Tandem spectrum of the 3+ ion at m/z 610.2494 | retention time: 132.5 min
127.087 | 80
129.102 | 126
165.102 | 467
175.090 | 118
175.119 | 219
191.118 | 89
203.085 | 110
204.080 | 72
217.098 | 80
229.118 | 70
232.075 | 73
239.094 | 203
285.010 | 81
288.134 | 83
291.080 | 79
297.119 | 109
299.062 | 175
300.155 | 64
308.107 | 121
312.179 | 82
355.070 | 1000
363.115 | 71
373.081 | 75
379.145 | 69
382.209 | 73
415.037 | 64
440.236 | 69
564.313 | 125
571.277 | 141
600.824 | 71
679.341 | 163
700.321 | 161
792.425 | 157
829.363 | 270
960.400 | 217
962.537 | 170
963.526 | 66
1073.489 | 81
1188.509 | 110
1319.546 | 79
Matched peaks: y6 at 829.36; y1 at 175.12; y7 at 960.40; y5 at 700.32; y4 at 571.28; b2 at 308.11; y9 at 1188.51; y2 at 312.18; y8 at 1073.49; y10 at 1319.55; internal C[Carbamidomethyl]AM at 363.12; y3 at 440.24; b3 at 379.15
First choice: FC[Carbamidomethyl]AMMDLMEEMQHR
Certainty: 99%
Other candidates: -
PTMs: carbamidomethylation on C2; Molecular formula: C74H117N21O23S5; Precursor error: +1.6 ppm; Explained intensity: 29%; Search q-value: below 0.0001; Protein's organism: Leishmania tarentolae; Measured neutral mass: 1827.726 Da; Residues the ladder does not order: F1-C2
Probably co-isolated: LDALAKQQGLLDLFER, charge 3, m/z 610.68; its peaks: b2 at 229.12; b3 at 300.16; y4 at 564.31; y5 at 679.34; y6 at 792.43; y8 at 962.54

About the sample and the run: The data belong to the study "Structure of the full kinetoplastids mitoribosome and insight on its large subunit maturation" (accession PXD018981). The study covers Leishmania tarentolae and Trypanosoma cruzi cruzi. For digestion, trypsin was used. Run on Q Exactive, fragmented with HCD.